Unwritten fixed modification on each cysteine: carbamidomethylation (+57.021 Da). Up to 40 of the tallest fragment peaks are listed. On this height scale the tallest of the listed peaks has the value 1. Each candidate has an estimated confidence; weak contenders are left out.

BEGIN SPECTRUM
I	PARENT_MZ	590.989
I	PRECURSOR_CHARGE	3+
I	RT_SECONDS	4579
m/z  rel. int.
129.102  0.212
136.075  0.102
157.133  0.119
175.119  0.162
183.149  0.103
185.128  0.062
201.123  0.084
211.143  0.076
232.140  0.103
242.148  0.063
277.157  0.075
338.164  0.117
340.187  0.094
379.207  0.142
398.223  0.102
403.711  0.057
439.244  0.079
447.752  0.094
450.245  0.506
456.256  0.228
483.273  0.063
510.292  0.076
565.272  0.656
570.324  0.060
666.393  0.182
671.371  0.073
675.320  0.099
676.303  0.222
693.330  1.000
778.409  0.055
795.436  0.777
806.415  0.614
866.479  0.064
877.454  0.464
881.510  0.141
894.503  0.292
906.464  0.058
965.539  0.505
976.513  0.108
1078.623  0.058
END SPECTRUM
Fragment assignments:
y1 +R 175.12
y2 +G 232.14
y3 +F 379.21
y4 +A 450.25
y5 +D 565.27
y6 +Q 693.33
y7 +I 806.42
y7++ 403.71
y8 +A 877.45
y9 +V 976.51
b5 456.26
b6++ +P 277.16
b7 +L 666.39
b8 +E 795.44
b8++ 398.22
b9 +V 894.50
b9++ 447.75
b10 +A 965.54
b10++ 483.27
b11 +I 1078.62
y6-H2O 675.32
y6-NH3 676.30
y6-H2O++ 338.16
b8-NH3 778.41
b9-NH3++ 439.24
int. AI-CO 157.13
int. PL-CO 183.15
int. AI 185.13
int. PL 211.14
int. IQ 242.15
int. PLE 340.19
int. PLEVA 510.29
Proposed peptide: KAGQAPLEVAIQDAFGR
Estimated probability: 99%
Mods: none | Formula: C78H127N23O24 | Monoisotopic mass: 1769.9424 Da | Order not fixed by the main ion series: K1-A5

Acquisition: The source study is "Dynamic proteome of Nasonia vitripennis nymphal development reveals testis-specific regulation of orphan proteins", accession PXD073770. organism=Nasonia vitripennis. Proteins were digested with trypsin. For these measurements the instrument was Q Exactive HF.